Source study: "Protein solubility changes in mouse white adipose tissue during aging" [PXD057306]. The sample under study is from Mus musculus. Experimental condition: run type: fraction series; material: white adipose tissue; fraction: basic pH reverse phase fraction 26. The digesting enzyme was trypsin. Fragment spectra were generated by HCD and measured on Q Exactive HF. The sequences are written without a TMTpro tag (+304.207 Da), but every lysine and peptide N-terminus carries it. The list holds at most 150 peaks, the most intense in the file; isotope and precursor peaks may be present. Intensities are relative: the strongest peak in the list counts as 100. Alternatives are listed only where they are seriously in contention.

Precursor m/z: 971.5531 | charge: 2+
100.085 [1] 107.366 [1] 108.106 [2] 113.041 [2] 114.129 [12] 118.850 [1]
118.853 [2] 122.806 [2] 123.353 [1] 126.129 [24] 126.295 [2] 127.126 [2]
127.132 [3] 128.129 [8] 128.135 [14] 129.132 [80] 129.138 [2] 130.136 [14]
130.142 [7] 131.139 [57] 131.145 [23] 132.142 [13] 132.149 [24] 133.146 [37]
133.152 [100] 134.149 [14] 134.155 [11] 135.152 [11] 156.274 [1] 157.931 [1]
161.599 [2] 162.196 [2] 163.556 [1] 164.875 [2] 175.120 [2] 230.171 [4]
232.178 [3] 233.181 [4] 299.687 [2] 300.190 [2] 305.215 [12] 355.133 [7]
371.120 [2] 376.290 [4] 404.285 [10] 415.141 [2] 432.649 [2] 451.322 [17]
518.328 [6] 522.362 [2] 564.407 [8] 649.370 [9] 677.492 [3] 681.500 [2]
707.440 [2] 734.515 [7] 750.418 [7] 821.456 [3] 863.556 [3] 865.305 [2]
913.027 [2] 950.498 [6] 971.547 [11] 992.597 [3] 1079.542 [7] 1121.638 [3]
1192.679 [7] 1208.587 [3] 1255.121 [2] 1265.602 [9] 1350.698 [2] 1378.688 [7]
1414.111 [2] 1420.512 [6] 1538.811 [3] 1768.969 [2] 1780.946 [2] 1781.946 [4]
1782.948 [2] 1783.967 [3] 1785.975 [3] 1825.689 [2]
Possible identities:
- VNMTAEEEGLLK (99%)
Modifications: only the fixed ones
Theoretical neutral mass: 1941.0738 Da
Matched intensity: 85%
Cleavages seen: 11 of 11
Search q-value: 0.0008
Protein match: L-lactate dehydrogenase C chain (Ldhc, P00342)
Species: Mus musculus
Observed mass: 1941.092 Da
Order taken from the database: none
Annotation: 126.129 reporter ion; 127.126 reporter ion; 127.132 reporter ion; 128.129 reporter ion; 128.135 reporter ion; 129.132 reporter ion; 129.138 reporter ion; 130.136 reporter ion; 130.142 reporter ion; 131.139 reporter ion; 131.145 reporter ion; 132.142 reporter ion; 132.149 reporter ion; 133.146 reporter ion; 133.152 reporter ion; 134.149 reporter ion; 134.155 reporter ion; 135.152 reporter ion; 305.215 tag ion; 376.290 a1; 404.285 b1; 451.322 y1; 518.328 b2; 564.407 y2; 649.370 b3; 677.492 y3; 734.515 y4; 750.418 b4; 821.456 b5; 863.556 y5; 950.498 b6; 971.547 precursor²⁺; 992.597 y6; 1079.542 b7; 1121.638 y7; 1192.679 y8; 1208.587 b8; 1265.602 b9; 1350.698 a10; 1378.688 b10; 1538.811 y11